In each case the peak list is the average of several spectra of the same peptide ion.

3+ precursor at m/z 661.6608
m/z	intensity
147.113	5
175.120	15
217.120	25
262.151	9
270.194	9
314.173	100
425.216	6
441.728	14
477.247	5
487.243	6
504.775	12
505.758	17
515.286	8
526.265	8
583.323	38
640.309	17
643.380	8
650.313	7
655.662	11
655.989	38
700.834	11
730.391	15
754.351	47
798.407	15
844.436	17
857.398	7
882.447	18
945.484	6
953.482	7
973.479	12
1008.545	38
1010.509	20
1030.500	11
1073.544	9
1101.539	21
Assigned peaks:
  175.120 y1
  262.151 y2
  425.216 y3
  526.265 y4
  640.309 y5
  754.351 y6
  882.447 y7
  441.728 y7++
  953.482 y8
  477.247 y8++
  1010.509 y9
  505.758 y9++
  700.834 y12++
  857.398 y15++
  270.194 b2
  583.323 b5
  730.391 b6
  844.436 b7
  973.479 b8
  487.243 b8++
  1030.500 b9
  1101.539 b10
  945.484 a8
  1073.544 a10
  655.662 p-H2O+++
  655.989 p-NH3+++
Top hit: RLPTDFNEGAKNNTYSR [99%]
Modifications: none
Elemental formula: C84H131N27O29
Calculated monoisotopic mass: 1981.9606 Da
Bond coverage: 13 of 16
Protein match: Ferrichrome outer membrane transporter/phage receptor (fhuA, P06971)
Position in protein: 294-310
Taxon: Escherichia coli
Residues whose order the peaks leave open: R1-L2, P3-D5

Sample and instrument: Origin (species): Escherichia coli. The experiment used HCD for fragmentation.